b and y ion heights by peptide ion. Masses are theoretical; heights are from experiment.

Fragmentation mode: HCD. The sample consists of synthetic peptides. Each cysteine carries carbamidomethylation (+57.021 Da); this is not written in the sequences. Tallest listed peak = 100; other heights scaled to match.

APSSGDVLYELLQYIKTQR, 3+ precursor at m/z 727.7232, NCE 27
169.10 27 b2
256.13 9 b3
343.16 6 b4
404.23 9 y3
532.32 8 y4
645.40 8 y5
727.36 16 b8
727.90 68 y11++
784.45 31 y12++
808.47 14 y6
833.98 15 y13++
920.00 31 y15++
936.53 14 y7
963.52 37 y16++
1007.04 100 y17++
1019.47 7 b10
1055.56 10 y18++

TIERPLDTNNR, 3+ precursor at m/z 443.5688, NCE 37
175.12 32 y1
215.14 13 b2
289.16 7 y2
403.20 11 y3
415.21 14 y7++
493.26 40 y8++
500.28 2 b4
504.25 76 y4
557.78 100 y9++
614.33 31 y10++
619.28 29 y5
732.36 16 y6
825.45 4 b7
829.42 85 y7

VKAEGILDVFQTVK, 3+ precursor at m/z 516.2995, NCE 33
147.11 32 y1
228.17 18 b2
238.15 1 y4++
246.18 17 y2
299.21 3 b3
299.68 2 b6++
311.68 10 y5++
347.23 35 y3
356.22 2 b7++
361.22 5 y6++
413.74 8 b8++
428.25 6 b4
475.29 30 y4
485.27 11 b5
560.32 1 y10++
598.36 72 b6
622.36 100 y5
660.36 1 y12++
711.44 10 b7
721.42 30 y6
724.41 3 y13++
826.47 47 b8
836.45 48 y7
925.54 8 b9
949.54 6 y8
1072.60 1 b10

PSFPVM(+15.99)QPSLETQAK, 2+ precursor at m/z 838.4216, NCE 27
147.11 11 y1
185.09 16 b2
218.15 10 y2
332.16 26 b3
346.21 8 y3
447.26 8 y4
528.28 9 b5
672.85 100 y12++
675.32 6 b6
746.38 57 y13++
803.38 16 b7
873.47 45 y8
1148.56 13 y10
1247.63 7 y11
1344.68 44 y12